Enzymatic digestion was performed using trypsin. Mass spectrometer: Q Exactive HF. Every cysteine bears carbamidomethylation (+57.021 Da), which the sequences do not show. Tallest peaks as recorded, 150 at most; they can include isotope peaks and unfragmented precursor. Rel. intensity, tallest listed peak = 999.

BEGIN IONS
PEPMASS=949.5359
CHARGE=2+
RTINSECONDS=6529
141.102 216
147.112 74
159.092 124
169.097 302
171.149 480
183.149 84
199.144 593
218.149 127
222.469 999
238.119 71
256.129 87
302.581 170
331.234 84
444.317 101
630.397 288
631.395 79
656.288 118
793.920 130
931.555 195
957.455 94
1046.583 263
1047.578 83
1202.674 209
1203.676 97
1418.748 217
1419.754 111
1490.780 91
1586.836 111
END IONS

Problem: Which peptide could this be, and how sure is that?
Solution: VVLPASEGVDSTIWLLAK
Assignment confidence: very strong

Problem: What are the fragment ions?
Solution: 147.112 (y1), 218.149 (y2), 331.234 (y3), 444.317 (y4), 630.397 (y5), 931.555 (y8), 1046.583 (y9), 1202.674 (y11), 1418.748 (y13), 1586.836 (y15), 793.920 (y15²⁺), 199.144 (b2), 171.149 (a2), 141.102 (internal PA-CO), 169.097 (internal PA), 238.119 (internal PAS-H2O), 256.129 (internal PAS), 159.092 (immonium W), 631.395 (y5 13C), 1047.578 (y9 13C), 1203.676 (y11 13C), 1419.754 (y13 13C)

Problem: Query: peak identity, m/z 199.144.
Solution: m/z: 199.144 | Ion: b2 | Description: the first 2 residues (VV), charge 1+